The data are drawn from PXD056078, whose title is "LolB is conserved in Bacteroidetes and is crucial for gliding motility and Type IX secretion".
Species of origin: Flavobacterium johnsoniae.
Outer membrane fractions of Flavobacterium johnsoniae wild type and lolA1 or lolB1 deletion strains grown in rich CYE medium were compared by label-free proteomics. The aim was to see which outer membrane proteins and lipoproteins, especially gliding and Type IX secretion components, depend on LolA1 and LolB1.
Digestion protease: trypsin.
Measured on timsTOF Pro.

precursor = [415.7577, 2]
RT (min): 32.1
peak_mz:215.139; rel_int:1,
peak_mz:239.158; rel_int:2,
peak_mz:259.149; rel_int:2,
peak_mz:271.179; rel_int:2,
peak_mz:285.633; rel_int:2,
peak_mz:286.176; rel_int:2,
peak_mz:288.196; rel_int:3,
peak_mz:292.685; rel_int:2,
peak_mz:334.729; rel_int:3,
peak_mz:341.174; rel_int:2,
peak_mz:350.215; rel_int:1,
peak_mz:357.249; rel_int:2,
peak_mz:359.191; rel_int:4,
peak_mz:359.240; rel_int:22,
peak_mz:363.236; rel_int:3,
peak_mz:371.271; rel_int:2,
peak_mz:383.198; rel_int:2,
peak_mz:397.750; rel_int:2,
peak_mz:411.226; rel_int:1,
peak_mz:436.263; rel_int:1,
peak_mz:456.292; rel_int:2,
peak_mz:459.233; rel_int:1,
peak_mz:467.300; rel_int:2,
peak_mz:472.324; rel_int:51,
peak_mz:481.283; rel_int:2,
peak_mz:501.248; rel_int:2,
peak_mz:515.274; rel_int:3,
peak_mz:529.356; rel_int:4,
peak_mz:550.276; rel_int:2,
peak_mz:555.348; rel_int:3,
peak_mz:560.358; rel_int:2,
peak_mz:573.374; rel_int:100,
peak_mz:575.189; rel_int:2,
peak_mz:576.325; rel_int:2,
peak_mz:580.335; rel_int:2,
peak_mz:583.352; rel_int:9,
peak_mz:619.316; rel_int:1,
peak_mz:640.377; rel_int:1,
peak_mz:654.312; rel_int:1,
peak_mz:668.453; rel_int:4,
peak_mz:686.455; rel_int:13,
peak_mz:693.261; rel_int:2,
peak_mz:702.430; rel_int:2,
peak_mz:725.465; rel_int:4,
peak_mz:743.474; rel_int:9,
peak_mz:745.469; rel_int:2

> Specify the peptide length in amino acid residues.
It has 8 residues.

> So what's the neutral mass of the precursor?
Mass (neutral) 829.501 Da, computed as (m/z − 1.00728) × 2.

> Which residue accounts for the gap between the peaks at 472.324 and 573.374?
The difference is 101.050, which corresponds to threonine (T), residue mass 101.048.

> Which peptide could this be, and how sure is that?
{"SGLTIAIR": "almost certain"}

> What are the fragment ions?
* 215.139 = internal-LT
* 271.179 = y2-NH3
* 286.176 = internal-TIA
* 334.729 = y6-H2O^2
* 359.191 = b4
* 359.240 = y3
* 363.236 = y7-H2O^2
* 472.324 = y4
* 573.374 = y5
* 668.453 = y6-H2O
* 686.455 = y6
* 725.465 = y7-H2O
* 743.474 = y7